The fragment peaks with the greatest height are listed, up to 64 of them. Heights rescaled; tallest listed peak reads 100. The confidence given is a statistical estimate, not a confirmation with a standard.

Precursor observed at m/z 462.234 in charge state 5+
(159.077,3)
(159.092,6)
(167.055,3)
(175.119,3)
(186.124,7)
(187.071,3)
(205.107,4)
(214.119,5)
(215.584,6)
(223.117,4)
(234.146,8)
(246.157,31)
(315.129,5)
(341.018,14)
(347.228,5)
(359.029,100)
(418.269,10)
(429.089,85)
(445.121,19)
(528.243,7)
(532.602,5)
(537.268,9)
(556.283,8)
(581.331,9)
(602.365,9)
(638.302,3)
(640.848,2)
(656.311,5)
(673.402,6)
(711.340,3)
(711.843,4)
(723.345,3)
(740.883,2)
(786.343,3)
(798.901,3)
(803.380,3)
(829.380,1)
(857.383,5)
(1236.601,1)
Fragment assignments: 175.119 y1 +R, 246.157 y2 +A, 602.365 y5 +LKD, 673.402 y6 +A, 640.848 y11++, 740.883 y13++ +AE, 532.602 y14+++ +D, 556.283 y15+++ +A, 214.119 b2 +NV, 528.243 b5 +QDA, 656.311 b12++, 186.124 a2, 315.129 internal-QDA
Best candidate: NVQDAIADAEQRGEHALKDAR
Confidence: high, 99%
Other possibilities: n/a
Calculated monoisotopic mass: 2306.1363 Da
Explained intensity: 23%
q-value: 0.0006
Protein: Keratin, type II cytoskeletal 2 epidermal (KRT2, P35908)
Location: 419-439
Protein's organism: Homo sapiens
Precursor neutral mass: 2306.134 Da
Stretches of unproven order: N1-V2, Q3-A5, A9-E10, Q11-R12, G13-H15, L17-D19

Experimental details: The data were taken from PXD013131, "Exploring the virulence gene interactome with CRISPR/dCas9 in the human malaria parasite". Biological source: Plasmodium falciparum 3D7. The sample: strain: 3D7. Cleavage enzyme: trypsin. Mass spectrometer Q Exactive HF-X, fragmentation HCD.